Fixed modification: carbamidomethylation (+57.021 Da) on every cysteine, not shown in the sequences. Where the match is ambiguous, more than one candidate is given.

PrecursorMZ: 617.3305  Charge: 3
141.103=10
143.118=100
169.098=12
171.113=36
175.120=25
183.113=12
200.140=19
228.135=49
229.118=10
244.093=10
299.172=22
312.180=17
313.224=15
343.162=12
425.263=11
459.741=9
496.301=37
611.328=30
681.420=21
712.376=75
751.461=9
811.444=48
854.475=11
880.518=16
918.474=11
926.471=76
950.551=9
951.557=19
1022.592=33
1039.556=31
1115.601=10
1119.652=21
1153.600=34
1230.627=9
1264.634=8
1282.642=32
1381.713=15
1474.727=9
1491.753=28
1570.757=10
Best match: GIGLQVENLDVTDALHR
Est. probability: 99%
PTMs: none
Elemental formula: C79H132N24O27
Theoretical neutral mass: 1848.9694 Da
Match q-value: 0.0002
Protein: Diacetyl reductase [(S)-acetoin forming] (budC2, A0ABY3ZG35)
Order taken from the database: G1-I2, L4-Q5, N8-L9, D10-V11
Annotated peaks: 143.12 is a2, 171.11 is b2, 175.12 is y1, 200.14 is a3, 228.14 is b3, 229.12 is internal-VE, 244.09 is internal-EN, 299.17 is internal-GLQ, 312.18 is y2, 343.16 is internal-VEN, 425.26 is y3, 496.30 is y4, 611.33 is y5, 712.38 is y6, 926.47 is y8, 1153.60 is y10, 1264.63 is y11-18, 1282.64 is y11, 1381.71 is y12, 1491.75 is y13-18

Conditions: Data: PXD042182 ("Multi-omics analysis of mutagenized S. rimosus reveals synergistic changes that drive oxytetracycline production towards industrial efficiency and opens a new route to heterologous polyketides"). Taxon: Streptomyces rimosus subsp. rimosus. Sample details: material: cells. Cleaved with trypsin. Data acquired on Q Exactive HF. Charge deconvolution was applied to those fragments whose charge was readable.